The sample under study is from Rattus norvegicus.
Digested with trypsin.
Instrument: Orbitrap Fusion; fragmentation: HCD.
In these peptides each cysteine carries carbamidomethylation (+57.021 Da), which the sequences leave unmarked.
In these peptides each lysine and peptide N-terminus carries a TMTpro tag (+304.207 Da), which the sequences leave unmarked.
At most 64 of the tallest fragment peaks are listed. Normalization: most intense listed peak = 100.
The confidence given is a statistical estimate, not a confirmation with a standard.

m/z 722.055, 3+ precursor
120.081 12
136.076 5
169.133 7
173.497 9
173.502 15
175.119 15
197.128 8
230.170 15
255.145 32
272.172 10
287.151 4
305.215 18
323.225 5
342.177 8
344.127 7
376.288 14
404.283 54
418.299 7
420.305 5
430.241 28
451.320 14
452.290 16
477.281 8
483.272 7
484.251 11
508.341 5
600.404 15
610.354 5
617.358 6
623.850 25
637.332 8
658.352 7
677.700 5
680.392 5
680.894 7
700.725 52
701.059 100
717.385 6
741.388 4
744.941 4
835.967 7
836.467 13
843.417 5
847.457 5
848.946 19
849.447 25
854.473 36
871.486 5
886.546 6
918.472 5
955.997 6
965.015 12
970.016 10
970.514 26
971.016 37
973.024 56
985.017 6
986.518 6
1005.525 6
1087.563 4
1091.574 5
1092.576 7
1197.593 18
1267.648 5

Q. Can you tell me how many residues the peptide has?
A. Residues: 16.

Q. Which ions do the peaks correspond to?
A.
175.119 → y1
272.172 → y2
430.241 → y4
658.352 → y6
918.472 → y8
404.283 → b1
600.404 → b3
452.290 → b5++
623.850 → b8++
680.392 → b9++
255.145 → y2-NH3
342.177 → y3-NH3
741.388 → y7-CH4SO
854.473 → y8-CH4SO
1197.593 → y11-CH4SO
886.546 → b5-NH3
986.518 → b15-H2O++
376.288 → a1
700.725 → precursor-CH4SO+++
344.127 → internal-PMD
120.081 → immonium F
305.215 → cleaved tag
680.894 → b9++ M+1
701.059 → precursor-CH4SO+++ M+1

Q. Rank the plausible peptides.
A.
  VPVFRPMDLM(ox)VEASPR (confident)

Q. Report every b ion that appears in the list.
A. b1, b3, b5, b8 and b9.

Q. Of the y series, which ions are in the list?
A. y1, y2, y4, y6 and y8.

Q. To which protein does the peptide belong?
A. Serine/threonine-protein phosphatase 2A 55 kDa regulatory subunit B alpha isoform (Ppp2r2a, P36876), residues 154 to 169.